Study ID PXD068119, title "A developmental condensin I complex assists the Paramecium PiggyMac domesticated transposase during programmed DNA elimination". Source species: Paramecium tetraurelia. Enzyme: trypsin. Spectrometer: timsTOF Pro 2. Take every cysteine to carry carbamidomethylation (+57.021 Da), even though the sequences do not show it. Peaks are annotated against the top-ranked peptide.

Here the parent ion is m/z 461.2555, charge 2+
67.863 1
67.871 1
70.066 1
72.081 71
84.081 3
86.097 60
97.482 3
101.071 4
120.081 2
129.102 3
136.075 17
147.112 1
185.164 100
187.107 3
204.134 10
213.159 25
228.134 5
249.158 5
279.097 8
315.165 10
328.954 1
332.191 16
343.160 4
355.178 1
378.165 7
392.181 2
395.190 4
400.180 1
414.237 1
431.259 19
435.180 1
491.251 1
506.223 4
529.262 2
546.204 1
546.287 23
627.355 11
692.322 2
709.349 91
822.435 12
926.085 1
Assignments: 147.112 is y1, 204.134 is y2, 332.191 is y3, 431.259 is y4, 546.287 is y5, 709.349 is y6, 355.178 is y6^2, 822.435 is y7, 213.159 is b2, 491.251 is b4, 129.102 is y1-H2O, 187.107 is y2-NH3, 315.165 is y3-NH3, 414.237 is y4-NH3, 529.262 is y5-NH3, 692.322 is y6-NH3, 185.164 is a2, 228.134 is int VQ, 279.097 is int YD, 343.160 is int DVQ, 378.165 is int YDV, 392.181 is int LYD, 400.180 is int DVQG, 506.223 is int YDVQ, 72.081 is Imm-V, 84.081 is Imm-K-NH3, 86.097 is Imm-L/I, 101.071 is Imm-Q, 136.075 is Imm-Y
ID: VLYDVQGK - 0.99
Modified residues: none
Intensity explained: 94%
Cleavages seen: 7 of 7
Neutral mass: 920.496 Da
Order not shown by the fragments: none